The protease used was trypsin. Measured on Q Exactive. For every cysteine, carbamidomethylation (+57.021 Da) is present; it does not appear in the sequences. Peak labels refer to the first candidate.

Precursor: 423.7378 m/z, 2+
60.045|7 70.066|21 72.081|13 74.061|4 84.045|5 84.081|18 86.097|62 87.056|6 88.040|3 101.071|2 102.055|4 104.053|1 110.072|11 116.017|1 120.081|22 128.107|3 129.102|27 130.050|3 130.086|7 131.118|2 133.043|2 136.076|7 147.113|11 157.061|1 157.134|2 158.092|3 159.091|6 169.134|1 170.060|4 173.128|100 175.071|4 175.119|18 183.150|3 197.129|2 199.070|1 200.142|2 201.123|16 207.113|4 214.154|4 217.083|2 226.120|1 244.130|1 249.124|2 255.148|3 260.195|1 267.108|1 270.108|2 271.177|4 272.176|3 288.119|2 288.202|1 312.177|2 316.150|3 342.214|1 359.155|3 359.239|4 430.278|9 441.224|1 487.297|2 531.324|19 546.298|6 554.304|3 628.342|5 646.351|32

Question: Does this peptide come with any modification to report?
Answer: No modifications to list.

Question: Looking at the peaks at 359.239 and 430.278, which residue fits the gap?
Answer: A gap of 71.039 fits alanine (A), residue mass 71.037.

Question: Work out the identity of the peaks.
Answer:
a1 60.05
Imm-T 74.06
Imm-L/I 86.10
Imm-D 88.04
y1-NH3 158.09
a2 173.13
y1 175.12
internal-DT-H2O 199.07
b2 201.12
internal-DT 217.08
internal-TAA-H2O 226.12
internal-TAA 244.13
internal-DTA-H2O 270.11
y2-NH3 271.18
internal-DTA 288.12
y2 288.20
b3 316.15
y3-NH3 342.21
internal-DTAA 359.16
y3 359.24
y4 430.28
y5 531.32
y6-H2O 628.34
y6 646.35

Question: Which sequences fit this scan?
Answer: SLDTAALR - 0.99

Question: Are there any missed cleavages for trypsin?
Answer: Missed sites: 0.